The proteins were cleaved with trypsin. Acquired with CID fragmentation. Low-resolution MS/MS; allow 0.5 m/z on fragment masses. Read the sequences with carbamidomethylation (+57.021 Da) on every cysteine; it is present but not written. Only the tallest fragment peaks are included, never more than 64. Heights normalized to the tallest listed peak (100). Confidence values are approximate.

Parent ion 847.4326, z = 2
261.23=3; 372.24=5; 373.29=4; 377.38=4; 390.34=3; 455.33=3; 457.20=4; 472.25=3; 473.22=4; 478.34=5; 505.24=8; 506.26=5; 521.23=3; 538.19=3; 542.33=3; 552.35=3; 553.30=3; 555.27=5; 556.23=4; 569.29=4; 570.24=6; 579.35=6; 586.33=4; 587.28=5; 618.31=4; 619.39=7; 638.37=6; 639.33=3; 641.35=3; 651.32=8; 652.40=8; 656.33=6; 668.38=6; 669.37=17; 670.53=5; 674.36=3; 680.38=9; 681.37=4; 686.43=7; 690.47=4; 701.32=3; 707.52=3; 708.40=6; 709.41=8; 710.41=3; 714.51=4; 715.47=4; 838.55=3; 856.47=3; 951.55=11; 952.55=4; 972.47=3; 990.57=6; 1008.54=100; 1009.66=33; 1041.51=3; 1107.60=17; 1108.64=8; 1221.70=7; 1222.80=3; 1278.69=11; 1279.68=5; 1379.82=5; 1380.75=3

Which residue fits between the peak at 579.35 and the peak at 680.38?
The gap is 101.03, which matches threonine (T), residue mass 101.05.

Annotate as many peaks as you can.
377.38: y3, 455.33: b5-H2O, 473.22: b5, 478.34: y4, 569.29: b6-H2O, 570.24: b6-NH3, 579.35: y5, 587.28: b6, 668.38: b7-H2O, 669.37: b7-NH3, 670.53: b7-NH3 isotope, 680.38: y6, 681.37: y6 isotope, 686.43: b7, 690.47: y14^2, 856.47: b9, 951.55: y9, 952.55: y9 isotope, 990.57: y10-H2O, 1008.54: y10, 1009.66: y10 isotope, 1107.60: y11, 1108.64: y11 isotope, 1221.70: y12, 1222.80: y12 isotope, 1278.69: y13, 1279.68: y13 isotope, 1379.82: y14, 1380.75: y14 isotope

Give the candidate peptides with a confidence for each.
ISNTGNVGIGTTTTTEK, very high

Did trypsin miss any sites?
Missed cleavages: none.

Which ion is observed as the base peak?
For m/z 1008.54, the assignment is y10: the last 10 residues (GIGTTTTTEK), charge 1+.

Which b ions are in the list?
b5, b6, b7 and b9.